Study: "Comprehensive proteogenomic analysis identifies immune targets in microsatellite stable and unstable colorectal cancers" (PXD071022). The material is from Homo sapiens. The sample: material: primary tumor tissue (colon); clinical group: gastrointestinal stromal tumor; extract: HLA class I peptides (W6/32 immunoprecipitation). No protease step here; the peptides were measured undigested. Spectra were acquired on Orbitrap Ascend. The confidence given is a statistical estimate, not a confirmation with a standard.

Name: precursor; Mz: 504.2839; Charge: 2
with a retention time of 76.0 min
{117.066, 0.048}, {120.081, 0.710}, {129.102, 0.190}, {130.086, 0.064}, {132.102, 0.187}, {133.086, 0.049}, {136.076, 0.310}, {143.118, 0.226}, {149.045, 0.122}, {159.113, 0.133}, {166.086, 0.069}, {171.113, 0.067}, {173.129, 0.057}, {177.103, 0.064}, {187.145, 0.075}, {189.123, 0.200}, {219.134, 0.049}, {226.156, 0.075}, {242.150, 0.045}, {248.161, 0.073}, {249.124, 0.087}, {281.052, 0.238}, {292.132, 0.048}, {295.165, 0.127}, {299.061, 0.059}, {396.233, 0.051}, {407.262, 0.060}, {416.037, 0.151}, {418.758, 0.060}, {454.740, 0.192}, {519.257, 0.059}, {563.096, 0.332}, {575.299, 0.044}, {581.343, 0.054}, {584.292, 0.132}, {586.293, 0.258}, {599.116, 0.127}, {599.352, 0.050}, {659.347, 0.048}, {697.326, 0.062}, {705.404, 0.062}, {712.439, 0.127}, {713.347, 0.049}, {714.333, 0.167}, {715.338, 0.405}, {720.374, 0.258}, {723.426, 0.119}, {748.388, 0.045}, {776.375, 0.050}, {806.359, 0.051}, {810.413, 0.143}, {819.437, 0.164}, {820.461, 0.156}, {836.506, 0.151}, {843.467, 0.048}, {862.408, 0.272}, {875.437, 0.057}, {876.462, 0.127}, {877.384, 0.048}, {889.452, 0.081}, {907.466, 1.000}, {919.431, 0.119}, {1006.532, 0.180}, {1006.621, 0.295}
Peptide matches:
#1 KPMTYVVGI (good, 90%)
Intensity explained: 15%
Bonds covered: 4 of 8
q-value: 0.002
Observed mass: 1006.553 Da
Order not shown by the fragments: K1-P2, M3-V6
Annotated peaks: y1 (132.10); y2 (189.12); b2 (226.16); b6 (720.37); b7 (819.44); b8 (876.46); y2-H2O (171.11); Imm-Y (136.08)
Likely co-fragmented peptide: VPKYWGSGL/2 at m/z 503.77, with y5 (519.26); y7 (810.41); b8 (875.44); y8 (907.47)